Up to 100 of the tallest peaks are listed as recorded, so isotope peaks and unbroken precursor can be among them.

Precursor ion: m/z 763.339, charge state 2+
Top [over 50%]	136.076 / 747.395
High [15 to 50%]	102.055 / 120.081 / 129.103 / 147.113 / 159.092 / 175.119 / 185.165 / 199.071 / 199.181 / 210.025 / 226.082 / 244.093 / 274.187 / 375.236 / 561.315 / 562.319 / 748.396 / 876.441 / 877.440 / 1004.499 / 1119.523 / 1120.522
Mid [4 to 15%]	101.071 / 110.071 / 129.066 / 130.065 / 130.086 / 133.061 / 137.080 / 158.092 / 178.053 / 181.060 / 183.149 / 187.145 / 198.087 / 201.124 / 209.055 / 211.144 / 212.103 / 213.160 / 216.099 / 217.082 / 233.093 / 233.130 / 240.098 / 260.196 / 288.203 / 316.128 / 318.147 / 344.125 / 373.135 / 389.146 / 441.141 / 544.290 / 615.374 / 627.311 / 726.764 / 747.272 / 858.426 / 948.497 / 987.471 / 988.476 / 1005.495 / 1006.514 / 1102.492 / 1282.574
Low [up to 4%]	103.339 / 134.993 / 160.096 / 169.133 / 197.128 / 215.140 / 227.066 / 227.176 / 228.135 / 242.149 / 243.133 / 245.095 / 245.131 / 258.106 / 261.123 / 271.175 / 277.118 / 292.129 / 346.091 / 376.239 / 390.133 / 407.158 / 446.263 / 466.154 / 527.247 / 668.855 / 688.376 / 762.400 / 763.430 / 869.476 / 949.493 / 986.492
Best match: ENYN[Deamidated]QEWWSLR
Match confidence: high
Mods: deamidation on N4
Formula: C69H92N18O22
Calculated mass: 1524.6634 Da
Matched intensity: 60%
Cleavages seen: 9 of 10
Protein match: Angiotensin-converting enzyme (ACE, P12821)
Residues: 1084-1094
Organism: Homo sapiens
What each peak is:
Imm-Y: 136.076
y(5): 747.395
b(2): 244.093
b(2)-H2O: 226.082
y(3): 375.236
y(1): 175.119
y(6): 876.441
y(4): 561.315
y(8): 1119.523
y(7): 1004.499
y(8) iso1: 1120.522
y(6) iso1: 877.440
Imm-W: 159.092
y(5) iso1: 748.396
a(1): 102.055
y(4) iso1: 562.319
a(2): 216.099
SL internal: 201.124
y(2): 288.203
y(7) iso1: 1005.495
Imm-Y iso1: 137.080
b(3)-H2O: 389.146
y(7)-NH3: 987.471
y(4)-NH3: 544.290
y(6)-H2O: 858.426
Imm-Q: 101.071
y(8)-NH3: 1102.492
QE-H2O internal: 240.098
N[Deamidated]QE internal: 373.135
EW internal: 316.128
y(1)-NH3: 158.092
y(2)-NH3: 271.175
b(2)-NH3: 227.066
b(2) iso1: 245.095
b(3): 407.158
y(7)-H2O: 986.492
b(3)-NH3: 390.133
QE internal: 258.106
y(3) iso1: 376.239
Imm-W iso1: 160.096

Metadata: The sample under study is from Homo sapiens. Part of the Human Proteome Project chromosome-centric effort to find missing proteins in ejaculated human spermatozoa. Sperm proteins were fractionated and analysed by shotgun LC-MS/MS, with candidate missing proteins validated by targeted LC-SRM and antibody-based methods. Sample details: material: ejaculated spermatozoa. The protease here was trypsin. Fragmentation method: HCD.